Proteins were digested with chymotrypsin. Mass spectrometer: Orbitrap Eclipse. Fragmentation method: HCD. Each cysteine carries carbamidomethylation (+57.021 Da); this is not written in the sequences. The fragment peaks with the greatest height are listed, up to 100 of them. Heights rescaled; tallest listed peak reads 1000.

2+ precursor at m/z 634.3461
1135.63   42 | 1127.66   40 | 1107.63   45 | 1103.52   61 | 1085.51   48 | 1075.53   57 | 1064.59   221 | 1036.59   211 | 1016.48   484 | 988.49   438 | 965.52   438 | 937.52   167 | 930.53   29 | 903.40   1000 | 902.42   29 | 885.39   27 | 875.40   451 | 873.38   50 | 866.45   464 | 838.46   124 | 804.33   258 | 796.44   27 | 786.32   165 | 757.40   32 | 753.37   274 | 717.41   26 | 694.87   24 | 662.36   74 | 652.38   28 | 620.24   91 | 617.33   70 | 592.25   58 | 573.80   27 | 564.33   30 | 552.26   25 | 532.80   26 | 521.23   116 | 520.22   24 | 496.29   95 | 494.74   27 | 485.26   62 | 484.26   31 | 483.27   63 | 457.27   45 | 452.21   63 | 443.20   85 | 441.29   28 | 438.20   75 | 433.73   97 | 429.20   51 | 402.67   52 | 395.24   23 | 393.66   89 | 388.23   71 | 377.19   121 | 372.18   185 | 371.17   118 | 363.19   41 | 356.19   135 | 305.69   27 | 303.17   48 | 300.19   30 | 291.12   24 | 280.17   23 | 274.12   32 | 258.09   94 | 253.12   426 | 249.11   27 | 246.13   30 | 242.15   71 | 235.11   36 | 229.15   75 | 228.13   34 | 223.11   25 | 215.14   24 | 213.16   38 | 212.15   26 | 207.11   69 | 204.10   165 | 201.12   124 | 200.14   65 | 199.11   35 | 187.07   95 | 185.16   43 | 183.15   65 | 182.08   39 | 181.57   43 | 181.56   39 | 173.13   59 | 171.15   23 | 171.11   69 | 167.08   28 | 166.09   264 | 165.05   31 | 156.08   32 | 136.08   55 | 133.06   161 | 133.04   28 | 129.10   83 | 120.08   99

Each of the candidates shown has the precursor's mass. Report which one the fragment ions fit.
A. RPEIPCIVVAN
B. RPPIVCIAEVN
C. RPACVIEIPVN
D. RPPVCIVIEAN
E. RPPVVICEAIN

Result: A, RPEIPCIVVAN. b and y ions matched: 13 for A, 2 for B, 2 for C, 5 for D and 2 for E.

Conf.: 0.99
Fragment annotation: {"133.06": "y1 +N", "204.10": "y2 +A", "303.17": "y3 +V", "496.29": "b4", "753.37": "b6 +PC", "377.19": "b6²⁺", "866.45": "b7 +I", "433.73": "b7²⁺", "965.52": "b8 +V", "483.27": "b8²⁺", "1064.59": "b9 +V", "532.80": "b9²⁺", "1135.63": "b10 +A", "187.07": "y2-NH3", "838.46": "a7", "937.52": "a8", "1036.59": "a9", "1107.63": "a10", "371.17": "int IPC", "484.26": "int IPCI", "133.04": "immonium C(cam)"}